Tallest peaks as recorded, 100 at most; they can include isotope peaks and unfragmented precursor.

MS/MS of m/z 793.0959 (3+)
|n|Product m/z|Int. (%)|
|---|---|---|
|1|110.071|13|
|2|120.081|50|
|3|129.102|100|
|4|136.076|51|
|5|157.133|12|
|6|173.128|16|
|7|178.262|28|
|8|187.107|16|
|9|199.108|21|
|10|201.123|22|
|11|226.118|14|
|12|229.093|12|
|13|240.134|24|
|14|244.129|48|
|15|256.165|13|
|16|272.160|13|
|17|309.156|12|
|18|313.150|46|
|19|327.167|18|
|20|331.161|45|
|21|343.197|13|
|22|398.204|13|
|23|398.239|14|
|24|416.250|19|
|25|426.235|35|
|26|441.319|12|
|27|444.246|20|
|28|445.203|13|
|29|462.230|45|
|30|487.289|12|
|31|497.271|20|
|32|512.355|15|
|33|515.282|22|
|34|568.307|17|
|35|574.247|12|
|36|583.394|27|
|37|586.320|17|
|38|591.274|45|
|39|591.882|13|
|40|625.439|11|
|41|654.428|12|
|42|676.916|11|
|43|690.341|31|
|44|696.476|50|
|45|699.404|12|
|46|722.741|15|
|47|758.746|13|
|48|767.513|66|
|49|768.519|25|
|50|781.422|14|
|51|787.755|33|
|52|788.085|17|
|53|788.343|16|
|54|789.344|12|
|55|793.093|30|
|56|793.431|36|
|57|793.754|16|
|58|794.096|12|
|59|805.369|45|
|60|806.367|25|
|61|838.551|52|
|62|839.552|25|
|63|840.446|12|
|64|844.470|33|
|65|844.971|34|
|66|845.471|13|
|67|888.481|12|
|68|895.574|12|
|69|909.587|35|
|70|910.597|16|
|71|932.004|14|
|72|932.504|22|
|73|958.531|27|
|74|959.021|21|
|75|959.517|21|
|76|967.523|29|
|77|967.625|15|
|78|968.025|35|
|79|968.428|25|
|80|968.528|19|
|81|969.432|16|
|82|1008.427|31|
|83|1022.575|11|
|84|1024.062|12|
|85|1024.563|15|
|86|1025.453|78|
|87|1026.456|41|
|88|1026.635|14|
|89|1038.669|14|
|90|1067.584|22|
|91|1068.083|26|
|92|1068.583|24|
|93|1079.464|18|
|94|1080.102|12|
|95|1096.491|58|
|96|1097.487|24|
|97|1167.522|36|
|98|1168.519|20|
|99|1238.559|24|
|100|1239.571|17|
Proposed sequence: SGVSLAALKKALAAAGYDVEKNNS 0.99
Mods: none | Mass error: +0.4 ppm | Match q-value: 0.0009 | Measured neutral mass: 2376.266 Da | Residues whose order the peaks leave open: S1-V3, K9-A11, N22-S24
What each peak is: 136.076 immonium Y, 173.128 internal SL-CO, 187.107 internal VS, 201.123 internal SL, 226.118 b3-H2O, 229.093 internal NN, 244.129 b3, 256.165 internal LAA, 272.160 internal SLA, 313.150 b4-H2O, 331.161 b4, 343.197 internal SLAA, 416.250 a5, 426.235 b5-H2O, 441.319 internal ALKK, 444.246 b5, 445.203 y4-NH3, 462.230 y4, 487.289 a6, 497.271 b6-H2O, 515.282 b6, 568.307 b7-H2O, 574.247 y5-NH3, 586.320 b7, 591.274 y5, 676.916 b15++, 690.341 y6, 699.404 b8, 788.343 y7-NH3, 789.344 y7-NH3 M+1, 793.093 prec+++, 793.431 prec+++ M+1, 805.369 y7, 806.367 y7 M+1, 844.470 b18++, 844.971 b18++ M+1, 845.471 b18++ M+2, 932.004 y18++, 932.504 y18++ M+1, 958.531 b20++, 967.523 y19++, 968.025 y19++ M+1, 968.428 y8, 968.528 y19++ M+2, 969.432 y8 M+1, 1008.427 y9-NH3, 1022.575 b21++, 1024.062 y20++, 1024.563 y20++ M+1, 1025.453 y9, 1026.456 y9 M+1, 1026.635 b11, 1067.584 y21++, 1068.083 y21++ M+1, 1068.583 y21++ M+2, 1079.464 y10-NH3, 1096.491 y10, 1097.487 y10 M+1, 1167.522 y11, 1168.519 y11 M+1, 1238.559 y12, 1239.571 y12 M+1

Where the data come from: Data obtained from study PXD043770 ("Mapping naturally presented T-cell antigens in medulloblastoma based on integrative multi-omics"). This sample is of Homo sapiens origin. Immunopeptidomics atlas of medulloblastoma: HLA class I and class II peptides were immunoprecipitated from tumors of patients and sequenced by LC-MS/MS to find tumor-associated antigens, compared against a benign immunopeptidome database and integrated with transcriptomic and epigenetic data. Each tumor gives HLA class I and, for some, class II eluates, often with repeated injections. Conditions of this sample: material: brain tumor tissue; clinical group: medulloblastoma; extract: HLA class II immunoprecipitation (Tü39 and L243). The analysis was done without digesting the sample with a protease. For these measurements the instrument was Orbitrap Fusion Lumos and fragmentation was done by HCD.